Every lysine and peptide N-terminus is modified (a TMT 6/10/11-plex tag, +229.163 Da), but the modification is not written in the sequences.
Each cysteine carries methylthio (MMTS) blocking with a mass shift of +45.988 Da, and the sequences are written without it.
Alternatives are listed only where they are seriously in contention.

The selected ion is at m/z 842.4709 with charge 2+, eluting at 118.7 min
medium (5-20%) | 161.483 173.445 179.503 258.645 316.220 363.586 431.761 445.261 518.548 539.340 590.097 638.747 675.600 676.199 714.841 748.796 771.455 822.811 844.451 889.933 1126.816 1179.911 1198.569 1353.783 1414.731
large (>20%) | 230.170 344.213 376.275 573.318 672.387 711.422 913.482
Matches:
#1 NTQVVSDTAYK	99%
Formula: C68[13C]8H124N16[15N]2O24 | Calculated mass: 1682.9245 Da | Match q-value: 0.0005 | Source protein: Nebulette (NEBL, A0A5F9D632) | Location: 813-823 | Taxon: Oryctolagus cuniculus
Explained peaks: whole tag at 230.170, a1 at 316.220, b1 at 344.213, y1 at 376.275, b2 at 445.261, y2 at 539.340, b3 at 573.318, b4 at 672.387, y4 at 711.422, b5 at 771.455, y6 at 913.482

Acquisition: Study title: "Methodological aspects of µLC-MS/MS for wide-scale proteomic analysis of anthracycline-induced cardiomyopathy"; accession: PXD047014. The specimen is from Oryctolagus cuniculus. Recorded for this sample: strain: New Zealand White; material: left ventricular myocardium; tmt channels: daunorubicin-treated and saline control, 3 animals each. The sample was digested using trypsin. Note that the data were acquired on Q Exactive with HCD fragmentation.